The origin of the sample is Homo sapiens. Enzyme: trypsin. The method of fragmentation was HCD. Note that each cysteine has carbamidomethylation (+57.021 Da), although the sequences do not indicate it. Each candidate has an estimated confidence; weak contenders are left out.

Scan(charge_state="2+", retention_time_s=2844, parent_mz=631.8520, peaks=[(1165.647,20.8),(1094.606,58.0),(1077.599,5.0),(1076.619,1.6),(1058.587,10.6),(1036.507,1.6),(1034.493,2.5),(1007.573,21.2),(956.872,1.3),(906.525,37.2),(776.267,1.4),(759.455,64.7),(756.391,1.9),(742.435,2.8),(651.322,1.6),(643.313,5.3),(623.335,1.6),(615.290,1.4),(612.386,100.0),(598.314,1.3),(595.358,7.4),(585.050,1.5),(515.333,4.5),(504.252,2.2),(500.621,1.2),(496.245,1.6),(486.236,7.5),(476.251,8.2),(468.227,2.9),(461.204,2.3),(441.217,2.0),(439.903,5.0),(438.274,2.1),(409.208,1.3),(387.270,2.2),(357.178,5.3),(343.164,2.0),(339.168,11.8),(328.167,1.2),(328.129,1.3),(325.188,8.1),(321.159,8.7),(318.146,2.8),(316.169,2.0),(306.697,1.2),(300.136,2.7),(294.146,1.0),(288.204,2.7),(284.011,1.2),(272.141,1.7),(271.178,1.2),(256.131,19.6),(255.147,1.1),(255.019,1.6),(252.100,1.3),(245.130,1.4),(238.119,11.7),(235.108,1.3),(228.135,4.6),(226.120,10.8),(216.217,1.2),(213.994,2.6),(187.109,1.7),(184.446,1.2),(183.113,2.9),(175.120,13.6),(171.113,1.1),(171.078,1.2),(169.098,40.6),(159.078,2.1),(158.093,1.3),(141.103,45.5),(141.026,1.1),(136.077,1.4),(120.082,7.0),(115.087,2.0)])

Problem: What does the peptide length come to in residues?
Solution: It has 11 residues.

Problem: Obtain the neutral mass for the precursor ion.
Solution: Using (m/z − 1.00728) × 2, the mass is 1261.689 Da.

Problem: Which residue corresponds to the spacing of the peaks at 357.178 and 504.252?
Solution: A difference of 147.074 is observed; it matches phenylalanine (F), residue mass 147.068.

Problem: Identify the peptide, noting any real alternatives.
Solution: PASTFFPQVLR (prob. 99%)

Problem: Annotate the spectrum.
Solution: 612.386 (y_5), 759.455 (y_6), 1094.606 (y_9), 141.103 (a_2), 169.098 (b_2), 906.525 (y_7), 1007.573 (y_8), 1165.647 (y_10), 256.131 (b_3), 175.120 (y_1), 339.168 (b_4-H2O), 238.119 (b_3-H2O), 226.120 (internal PQ), 476.251 (a_5), 325.188 (internal PQV), 486.236 (b_5-H2O), 595.358 (y_5-NH3), 120.082 (immonium F), 357.178 (b_4), 228.135 (a_3), 515.333 (y_4), 742.435 (y_6-NH3), 288.204 (y_2), 504.252 (b_5), 387.270 (y_3), 438.274 (internal PQVL), 159.078 (internal AS), 651.322 (b_6), 623.335 (precursor-NH3^2), 245.130 (internal FP), 158.093 (y_1-NH3), 306.697 (y_5^2), 271.178 (y_2-NH3)

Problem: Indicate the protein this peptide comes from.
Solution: Uncharacterized protein encoded by LINC01561 (LINC01561, Q8N1V8), residues 10 to 20.

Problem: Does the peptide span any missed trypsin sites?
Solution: Zero missed sites.

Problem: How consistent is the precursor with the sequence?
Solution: Calculation gives m/z 631.8482, hence an error of +6.0 ppm.